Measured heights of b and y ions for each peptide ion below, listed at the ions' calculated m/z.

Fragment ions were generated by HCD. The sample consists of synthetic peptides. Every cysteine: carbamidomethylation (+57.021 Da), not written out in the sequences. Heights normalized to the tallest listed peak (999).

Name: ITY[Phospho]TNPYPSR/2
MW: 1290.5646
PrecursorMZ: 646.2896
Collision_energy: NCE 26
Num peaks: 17
175.12 50 y1
215.14 230 b2
262.15 50 y2
359.20 629 y3
458.17 120 b3
522.27 100 y4
539.22 10 y8++
559.22 150 b4
589.75 400 y9++
619.32 999 y5
673.26 320 b5
733.36 320 y6
770.31 30 b6
834.41 370 y7
933.38 110 b7
1077.44 529 y8
1178.49 180 y9

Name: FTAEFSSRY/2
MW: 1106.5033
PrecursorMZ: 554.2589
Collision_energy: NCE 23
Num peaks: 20
182.08 60 y1
249.12 799 b2
320.16 60 b3
330.16 10 y5++
338.18 30 y2
394.68 10 y6++
425.21 120 y3
430.20 90 y7++
449.20 270 b4
463.72 140 b8++
480.72 100 y8++
512.25 440 y4
596.27 70 b5
659.31 599 y5
683.30 10 b6
770.34 20 b7
788.36 350 y6
859.39 999 y7
926.44 30 b8
960.44 150 y8

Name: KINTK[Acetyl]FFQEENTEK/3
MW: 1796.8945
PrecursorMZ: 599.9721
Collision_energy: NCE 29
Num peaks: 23
147.11 90 y1
242.19 20 b2
276.16 30 y2
314.19 180 b5++
356.23 50 b3
377.20 100 y3
387.73 50 b6++
439.20 40 y7++
457.28 60 b4
461.26 50 b7++
491.25 180 y4
512.73 70 y8++
589.81 30 b9++
620.29 350 y5
627.38 739 b5
671.32 20 y10++
749.33 909 y6
774.45 999 b6
877.39 549 y7
921.52 230 b7
1024.46 280 y8
1049.58 50 b8
1171.53 90 y9

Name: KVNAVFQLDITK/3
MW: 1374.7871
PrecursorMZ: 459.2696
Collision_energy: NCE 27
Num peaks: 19
147.11 90 y1
228.17 20 b2
248.16 230 y2
256.66 50 b5++
295.18 40 y5++
330.20 40 b6++
342.21 60 b3
359.21 20 y6++
361.24 150 y3
413.25 679 b4
432.74 110 y7++
476.27 410 y4
512.32 999 b5
589.36 829 y5
659.39 290 b6
717.41 430 y6
787.45 140 b7
864.48 440 y7
1015.56 30 b9

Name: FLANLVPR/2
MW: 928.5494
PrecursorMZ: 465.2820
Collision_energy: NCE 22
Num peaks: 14
175.12 10 y1
261.16 460 b2
272.17 190 y2
332.20 90 b3
335.21 30 y6++
371.24 220 y3
391.75 40 y7++
446.24 40 b4
484.32 110 y4
559.32 40 b5
598.37 260 y5
658.39 30 b6
669.40 999 y6
782.49 60 y7

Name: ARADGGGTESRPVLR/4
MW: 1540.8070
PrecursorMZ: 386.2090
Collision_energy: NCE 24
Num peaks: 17
175.12 210 y1
228.15 130 b2
236.12 80 b5++
299.18 100 b3
319.85 90 y8+++
364.23 689 y6++
414.21 350 b4
428.75 999 y7++
471.23 500 b5
479.28 350 y8++
484.32 110 y4
490.93 90 y14+++
507.79 529 y9++
528.25 220 b6
536.30 210 y10++
564.81 130 y11++
585.27 210 b7

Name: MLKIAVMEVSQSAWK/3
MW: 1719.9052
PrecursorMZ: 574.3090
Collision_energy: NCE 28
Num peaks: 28
147.11 140 y1
245.13 70 b2
328.71 30 b6++
333.19 160 y2
353.68 70 y6++
373.23 30 b3
394.23 40 b7++
403.21 100 y7++
404.23 80 y3
458.75 140 b8++
486.31 20 b4
491.26 230 y4
508.29 40 b9++
533.26 40 y9++
551.80 70 b10++
557.35 110 b5
619.32 150 y5
656.42 410 b6
694.87 20 b13++
706.35 999 y6
738.90 120 y13++
787.46 230 b7
795.44 150 y14++
805.42 470 y7
916.50 410 b8
934.46 300 y8
1015.57 50 b9
1065.50 60 y9

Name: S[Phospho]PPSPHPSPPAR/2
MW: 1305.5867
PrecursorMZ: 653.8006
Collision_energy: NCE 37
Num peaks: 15
175.12 190 y1
312.68 10 y6++
343.21 20 y3
381.21 60 y7++
429.73 90 y8++
440.26 150 y4
473.25 30 y9++
521.78 110 y10++
527.29 70 y5
570.30 529 y11++
624.35 999 y6
761.41 80 y7
858.46 450 y8
945.49 390 y9
1042.54 250 y10

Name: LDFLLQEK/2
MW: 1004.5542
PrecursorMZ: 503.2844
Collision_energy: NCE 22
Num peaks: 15
147.11 40 y1
229.12 779 b2
276.16 70 y2
376.19 320 b3
389.23 270 y6++
404.21 160 y3
446.74 10 y7++
489.27 130 b4
517.30 589 y4
602.35 40 b5
630.38 360 y5
730.41 10 b6
777.45 999 y6
859.46 10 b7
892.48 390 y7

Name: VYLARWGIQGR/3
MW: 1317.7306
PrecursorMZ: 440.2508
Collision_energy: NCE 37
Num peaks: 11
175.12 140 y1
232.14 60 y2
263.14 70 b2
360.20 80 y3
436.75 40 y7++
472.26 290 y8++
473.28 50 y4
528.81 999 y9++
530.30 220 y5
610.34 619 y10++
716.38 340 y6

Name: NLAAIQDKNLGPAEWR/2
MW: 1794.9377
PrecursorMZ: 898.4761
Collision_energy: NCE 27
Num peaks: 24
175.12 250 y1
228.13 500 b2
299.17 519 b3
361.20 519 y2
370.21 839 b4
483.29 330 b5
657.33 160 y11++
658.33 170 y5
713.88 330 y12++
715.35 599 y6
726.38 200 b7
749.39 519 y13++
784.91 500 y14++
828.44 130 y7
942.48 480 y8
968.52 150 b9
1070.57 519 y9
1081.60 280 b10
1138.62 160 b11
1185.60 400 y10
1313.66 999 y11
1426.74 390 y12
1435.75 170 b14
1497.78 240 y13

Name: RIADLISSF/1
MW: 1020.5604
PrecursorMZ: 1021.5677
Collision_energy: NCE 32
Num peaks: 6
341.23 60 b3
456.26 999 b4
569.34 70 b5
682.42 50 b6
769.46 40 b7
856.49 90 b8

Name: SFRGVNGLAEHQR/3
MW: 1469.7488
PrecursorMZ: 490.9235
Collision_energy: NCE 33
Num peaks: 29
175.12 230 y1
220.62 220 y3++
285.14 80 y4++
303.18 180 y2
320.66 240 y5++
331.17 20 b6++
359.69 90 b7++
377.20 50 y6++
391.21 50 b3
405.71 40 y7++
416.23 20 b8++
440.24 460 y3
448.23 30 b4
462.74 30 y8++
540.78 20 y10++
547.30 100 b5
569.28 440 y4
584.80 30 b11++
618.83 30 y11++
640.32 999 y5
661.34 80 b6
692.37 20 y12++
718.36 809 b7
753.40 70 y6
810.42 60 y7
831.45 150 b8
902.48 90 b9
924.46 20 y8
1031.53 70 b10